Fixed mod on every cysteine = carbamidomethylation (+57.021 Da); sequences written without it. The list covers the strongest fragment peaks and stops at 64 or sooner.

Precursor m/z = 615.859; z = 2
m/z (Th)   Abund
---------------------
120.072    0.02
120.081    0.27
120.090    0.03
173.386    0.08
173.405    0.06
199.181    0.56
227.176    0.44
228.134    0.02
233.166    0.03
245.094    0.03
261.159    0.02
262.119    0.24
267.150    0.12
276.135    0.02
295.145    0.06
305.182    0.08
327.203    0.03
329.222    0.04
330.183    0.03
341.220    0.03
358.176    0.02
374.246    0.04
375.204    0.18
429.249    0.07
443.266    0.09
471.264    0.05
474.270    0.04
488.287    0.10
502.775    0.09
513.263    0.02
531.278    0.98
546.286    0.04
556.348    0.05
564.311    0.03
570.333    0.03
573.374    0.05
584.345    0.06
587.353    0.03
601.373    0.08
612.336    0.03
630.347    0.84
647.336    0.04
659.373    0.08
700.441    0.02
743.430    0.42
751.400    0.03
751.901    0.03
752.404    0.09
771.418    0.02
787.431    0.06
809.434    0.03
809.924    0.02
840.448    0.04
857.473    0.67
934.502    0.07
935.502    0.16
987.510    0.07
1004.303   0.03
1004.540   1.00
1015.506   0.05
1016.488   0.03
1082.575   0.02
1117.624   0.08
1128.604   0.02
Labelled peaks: 305.18 [y(3)] | 531.28 [y(5)] | 630.35 [y(6)] | 743.43 [y(7)] | 857.47 [y(8)] | 1004.54 [y(9)] | 502.78 [y(9)^2] | 1117.62 [y(10)] | 227.18 [b(2)] | 374.25 [b(3)] | 488.29 [b(4)] | 601.37 [b(5)] | 700.44 [b(6)] | 513.26 [y(5)-18] | 612.34 [y(6)-18] | 840.45 [y(8)-17] | 987.51 [y(9)-17] | 471.26 [b(4)-17] | 584.35 [b(5)-17] | 199.18 [a(2)] | 573.37 [a(5)] | 228.13 [internal NI] | 233.17 [internal LF-28] | 261.16 [internal LF] | 262.12 [internal FN] | 327.20 [internal NIV] | 375.20 [internal LFN] | 474.27 [internal FNIV] | 120.08 [imm F]
Rank 1: LLFNIVPESAK, 0.99
Monoisotopic mass: 1229.7020 Da
Share of listed intensity explained: 80%
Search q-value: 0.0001
From protein: Putative sgc region protein SgcQ (sgcQ, A0A0D8FR08)
Protein positions: 154-164
Protein's organism: Ferrimicrobium acidiphilum
Order taken from the database: P7-E8, S9-K11
Likely also present: FFFQLEAAGAK, 2+, precursor 614.82. Ions: 295.15 [b(2)] | 546.29 [y(6)] | 659.37 [y(7)] | 787.43 [y(8)] | 934.50 [y(9)]

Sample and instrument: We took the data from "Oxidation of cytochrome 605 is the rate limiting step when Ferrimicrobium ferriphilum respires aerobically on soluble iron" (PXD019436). The sample material stems from Ferrimicrobium acidiphilum DSM 19497. Recorded for this sample: run type: fraction series; strain: DSM 19497; material: cells; fraction: basic reverse phase fraction 04. The protein sample was treated with trypsin for digestion. How were the spectra acquired? On Orbitrap Fusion, using HCD.